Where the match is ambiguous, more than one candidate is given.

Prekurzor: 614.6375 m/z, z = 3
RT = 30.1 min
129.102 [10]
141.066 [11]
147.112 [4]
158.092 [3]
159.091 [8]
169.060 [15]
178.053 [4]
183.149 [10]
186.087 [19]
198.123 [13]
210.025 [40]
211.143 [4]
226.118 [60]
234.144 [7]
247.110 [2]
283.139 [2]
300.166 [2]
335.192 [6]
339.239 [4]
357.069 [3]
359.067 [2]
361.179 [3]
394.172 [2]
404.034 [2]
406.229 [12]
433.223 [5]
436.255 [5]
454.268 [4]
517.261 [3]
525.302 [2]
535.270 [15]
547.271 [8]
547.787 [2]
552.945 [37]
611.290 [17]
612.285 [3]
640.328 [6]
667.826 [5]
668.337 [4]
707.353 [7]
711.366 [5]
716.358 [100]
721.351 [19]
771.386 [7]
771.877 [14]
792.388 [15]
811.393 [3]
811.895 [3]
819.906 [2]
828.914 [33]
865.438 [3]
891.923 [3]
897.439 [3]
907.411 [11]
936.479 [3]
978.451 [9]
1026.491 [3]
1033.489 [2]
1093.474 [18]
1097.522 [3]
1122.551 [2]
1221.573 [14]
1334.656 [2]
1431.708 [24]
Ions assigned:
147.112	y(1)
234.144	y(2)
335.192	y(3)
406.229	y(4)
535.270	y(5)
721.351	y(6)
361.179	y(6) 2+
792.388	y(7)
907.411	y(8)
978.451	y(9)
1093.474	y(10)
1221.573	y(11)
611.290	y(11) 2+
1334.656	y(12)
667.826	y(12) 2+
1431.708	y(13)
716.358	y(13) 2+
828.914	y(15) 2+
552.945	y(15) 3+
186.087	b(2)
283.139	b(3)
129.102	y(1)-H2O
517.261	y(5)-H2O
707.353	y(13)-H2O 2+
771.386	y(14)-H2O 2+
771.877	y(14)-NH3 2+
819.906	y(15)-H2O 2+
169.060	b(2)-NH3
394.172	b(4)-NH3
1033.489	b(10)-NH3
158.092	a(2)
183.149	internal PI-CO
198.123	internal PQ-CO
211.143	internal PI
226.118	internal PQ
339.239	internal PIK
436.255	internal PQPI
454.268	internal PIKD
525.302	internal PIKDA
640.328	internal PIKDAD
159.091	W immonium
Call: ANPQPIKDADAWEATSK, 99%
Modifications: none
Molecular formula: C80H124N22O28
Calculated mass: 1840.8955 Da
Error: -2.6 ppm
Bonds covered: 15 of 16
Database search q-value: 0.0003

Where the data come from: For digestion, trypsin was used. Acquisition: HCD on LTQ Orbitrap Elite.